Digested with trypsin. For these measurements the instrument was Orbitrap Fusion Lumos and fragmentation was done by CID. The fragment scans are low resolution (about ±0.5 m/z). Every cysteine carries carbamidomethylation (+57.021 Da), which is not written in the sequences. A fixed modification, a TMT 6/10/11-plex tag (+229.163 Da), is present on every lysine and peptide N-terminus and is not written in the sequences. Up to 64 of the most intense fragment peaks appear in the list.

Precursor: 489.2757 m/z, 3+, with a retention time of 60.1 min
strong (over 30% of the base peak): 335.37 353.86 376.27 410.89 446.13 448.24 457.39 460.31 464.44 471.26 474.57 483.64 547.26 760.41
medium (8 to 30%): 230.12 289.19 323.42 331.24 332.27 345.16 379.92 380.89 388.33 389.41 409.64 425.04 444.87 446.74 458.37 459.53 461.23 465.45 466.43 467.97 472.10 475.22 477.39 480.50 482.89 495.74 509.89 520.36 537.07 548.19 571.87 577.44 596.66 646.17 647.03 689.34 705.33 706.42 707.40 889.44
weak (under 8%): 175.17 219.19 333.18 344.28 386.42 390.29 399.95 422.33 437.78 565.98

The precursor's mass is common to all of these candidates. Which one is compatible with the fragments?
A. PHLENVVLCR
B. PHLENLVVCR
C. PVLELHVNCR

A; PHLENVVLCR. Matching the b and y ions to the spectrum gives 19 for A, 15 for B and 9 for C.

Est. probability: 99%
Peak assignments:
| m/z | ion |
|---|---|
| 175.17 | y1 |
| 289.19 | b3 2+ |
| 353.86 | b4 2+ |
| 380.89 | y6 2+ or y9 3+ |
| 410.89 | b5 2+ |
| 448.24 | y3 |
| 460.31 | b6 2+ |
| 483.64 | precursor-H2O 3+ |
| 509.89 | b7 2+ |
| 547.26 | y4 |
| 548.19 | y4 isotope |
| 577.44 | b3 |
| 706.42 | b4 |
| 707.40 | b4 isotope |
| 760.41 | y6 |
| 889.44 | y7 |